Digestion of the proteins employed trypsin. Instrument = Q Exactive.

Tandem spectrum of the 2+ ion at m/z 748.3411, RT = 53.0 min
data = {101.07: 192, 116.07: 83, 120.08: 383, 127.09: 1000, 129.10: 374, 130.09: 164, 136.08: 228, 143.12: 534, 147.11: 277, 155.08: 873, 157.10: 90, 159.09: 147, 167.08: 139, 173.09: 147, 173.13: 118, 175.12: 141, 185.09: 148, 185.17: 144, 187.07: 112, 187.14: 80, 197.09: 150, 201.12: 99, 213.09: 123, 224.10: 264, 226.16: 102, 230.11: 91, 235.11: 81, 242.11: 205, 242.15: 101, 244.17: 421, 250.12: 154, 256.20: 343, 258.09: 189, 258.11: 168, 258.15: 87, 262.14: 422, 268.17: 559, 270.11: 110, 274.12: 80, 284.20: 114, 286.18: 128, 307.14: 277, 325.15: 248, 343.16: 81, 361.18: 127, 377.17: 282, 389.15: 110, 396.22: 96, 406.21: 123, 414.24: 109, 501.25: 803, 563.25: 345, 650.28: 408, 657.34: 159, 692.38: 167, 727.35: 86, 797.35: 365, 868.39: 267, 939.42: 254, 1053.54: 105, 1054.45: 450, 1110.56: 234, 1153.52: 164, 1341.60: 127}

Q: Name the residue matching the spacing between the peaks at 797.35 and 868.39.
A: gap=71.04; residue=alanine (A); residue mass=71.04

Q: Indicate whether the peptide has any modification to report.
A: The answer is no.

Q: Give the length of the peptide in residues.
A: Residues: 14.

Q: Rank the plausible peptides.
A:
1. GPSTVDAAFSWDDK - 99%

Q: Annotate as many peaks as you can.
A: immonium F at 120.08 | a2+ at 127.09 | y1-H2O+ at 129.10 | y1-NH3+ at 130.09 | y1+ at 147.11 | b2+ at 155.08 | PS-CO internal at 157.10 | immonium W at 159.09 | PS-H2O internal at 167.08 | TV-CO internal at 173.13 | PS internal at 185.09 | DA internal at 187.07 | TV internal at 201.12 | b3-H2O+ at 224.10 | FS internal at 235.11 | b3+ at 242.11 | DAA internal at 258.11 | y2+ at 262.14 | SW internal at 274.12 | b4-H2O+ at 325.15 | b4+ at 343.16 | y3+ at 377.17 | SWD internal at 389.15 | y4+ at 563.25 | y5+ at 650.28 | y6+ at 797.35 | y7+ at 868.39 | y8+ at 939.42 | y9+ at 1054.45 | y10+ at 1153.52 | y12+ at 1341.60
Probably mixed in: ATLVGPDALGVPC(cam)PK [z=2] - b2+ at 173.09 | y2+ at 244.17 | b3+ at 286.18 | y4+ at 501.25 | y6+ at 657.34 | y10+ at 1053.54 | y11+ at 1110.56